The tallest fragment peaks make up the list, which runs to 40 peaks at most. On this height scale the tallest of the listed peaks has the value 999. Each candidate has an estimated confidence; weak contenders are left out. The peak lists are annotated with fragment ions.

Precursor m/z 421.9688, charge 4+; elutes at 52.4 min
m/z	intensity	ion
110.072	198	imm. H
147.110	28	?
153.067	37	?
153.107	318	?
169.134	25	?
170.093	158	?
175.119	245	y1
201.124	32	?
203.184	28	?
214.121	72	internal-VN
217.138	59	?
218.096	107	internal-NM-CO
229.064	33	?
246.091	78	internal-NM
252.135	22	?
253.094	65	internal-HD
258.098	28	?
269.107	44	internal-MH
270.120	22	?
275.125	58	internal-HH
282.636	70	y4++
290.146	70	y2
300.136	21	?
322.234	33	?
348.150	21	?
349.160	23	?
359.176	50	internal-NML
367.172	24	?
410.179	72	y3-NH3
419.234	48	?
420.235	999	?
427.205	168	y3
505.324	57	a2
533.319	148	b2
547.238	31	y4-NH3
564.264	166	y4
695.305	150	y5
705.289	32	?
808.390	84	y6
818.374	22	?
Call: (itraq8)-DIVNMLMHHDR
Conf.: 99%
Not ruled out: none
PTMs: an iTRAQ 8-plex tag on the N-terminus
Formula: C64[13C]7H117N22[15N]O20S2
Calculated monoisotopic mass: 1683.8492 Da
Error: -1.8 ppm
Share of listed intensity explained: 49%
Stretches of unproven order: D1-I2, V3-M5

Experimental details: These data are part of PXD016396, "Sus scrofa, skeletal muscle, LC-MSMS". Origin (species): Sus scrofa domesticus. Sample conditions: run type: fraction series; strain: Duroc x Landrace x Large White crossbred; material: longissimus dorsi skeletal muscle; multiplexed diets: control (1.31% lysine), lysine deficiency (0.83% lysine), lysine rescue, pooled reference; fraction: 14. Digestion protease: trypsin. These are HCD spectra acquired on Orbitrap Fusion.